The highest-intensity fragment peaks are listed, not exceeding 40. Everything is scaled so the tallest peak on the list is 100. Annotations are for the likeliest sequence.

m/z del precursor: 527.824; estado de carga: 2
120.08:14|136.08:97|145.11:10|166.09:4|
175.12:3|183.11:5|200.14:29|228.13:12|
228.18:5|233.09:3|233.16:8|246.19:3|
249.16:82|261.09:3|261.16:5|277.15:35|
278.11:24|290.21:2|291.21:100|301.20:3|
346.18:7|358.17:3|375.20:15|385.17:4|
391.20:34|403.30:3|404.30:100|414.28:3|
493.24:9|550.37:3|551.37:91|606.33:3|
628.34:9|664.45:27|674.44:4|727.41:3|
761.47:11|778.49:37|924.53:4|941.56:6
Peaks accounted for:
- y1, 291.21
- y2, 404.30
- y3, 551.37
- y4, 664.45
- y5, 778.49
- y6, 941.56
- b2, 277.15
- b3, 391.20
- y5-NH3, 761.47
- y6-NH3, 924.53
- a2, 249.16
- internal NL-CO, 200.14
- internal NL, 228.13
- internal LF-CO, 233.16
- internal LF, 261.16
- internal YN, 278.11
- internal NLF, 375.20
- imm. F, 120.08
- imm. Y, 136.08
- cleaved tag, 145.11
Putative IDs:
* LYNLFLK[iTRAQ4plex] | 0.99
Mods: an iTRAQ 4-plex tag on K7
Chemical formula: C50[13C]3H83N10[15N]O11
Bonds covered: 6 of 6
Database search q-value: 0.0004
From protein: Succinate--CoA ligase [ADP-forming] subunit beta, mitochondrial (Sucla2, Q9Z2I9)
Taxon: Mus musculus
Measured neutral mass: 1053.633 Da
Order not fixed by the main ion series: none

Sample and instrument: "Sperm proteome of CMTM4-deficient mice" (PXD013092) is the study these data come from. The sample analysed here came from Mus musculus. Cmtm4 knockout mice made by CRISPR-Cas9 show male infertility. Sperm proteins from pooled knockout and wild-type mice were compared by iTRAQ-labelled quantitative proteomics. Experimental condition: material: sperm; itraq mix: Cmtm4 knockout and wild type. Protein cleavage by trypsin. The instrument used was Q Exactive.